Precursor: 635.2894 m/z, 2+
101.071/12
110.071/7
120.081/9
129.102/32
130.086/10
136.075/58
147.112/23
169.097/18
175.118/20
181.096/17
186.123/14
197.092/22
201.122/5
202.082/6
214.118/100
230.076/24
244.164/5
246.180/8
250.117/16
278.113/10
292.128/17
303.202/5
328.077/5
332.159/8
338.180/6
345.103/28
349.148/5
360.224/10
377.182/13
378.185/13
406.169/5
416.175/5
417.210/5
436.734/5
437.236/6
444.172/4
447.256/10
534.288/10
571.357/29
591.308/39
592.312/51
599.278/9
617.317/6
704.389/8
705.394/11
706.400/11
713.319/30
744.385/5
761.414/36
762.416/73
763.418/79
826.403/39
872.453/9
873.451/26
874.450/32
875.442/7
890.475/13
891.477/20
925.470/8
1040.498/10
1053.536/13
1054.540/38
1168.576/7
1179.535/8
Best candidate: NDDVINSSSYR (secure)
Formula: C51H80N16O22
Error: +0.7 ppm
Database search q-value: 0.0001
From protein: Acyl-coenzyme A synthetase ACSM5, mitochondrial (Acsm5, Q8BGA8)
Order taken from the database: N1-D2
Ions assigned:
mz,ion
136.075,immonium Y
175.118,y1+
202.082,a2+
230.076,b2+
328.077,b3-NH3+
338.180,y2+
345.103,b3+
416.175,a4+
444.172,b4+
599.278,y5+
713.319,y6+
826.403,y7+
925.470,y8+
1040.498,y9+

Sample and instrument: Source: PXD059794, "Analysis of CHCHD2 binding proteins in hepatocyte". Species sampled: Mus musculus. Experimental condition: material: primary hepatocytes; genotype: overexpression of human CHCHD2 (adenovirus); extract: co-immunoprecipitation eluate. Digested with trypsin. These spectra were measured on Q Exactive HF.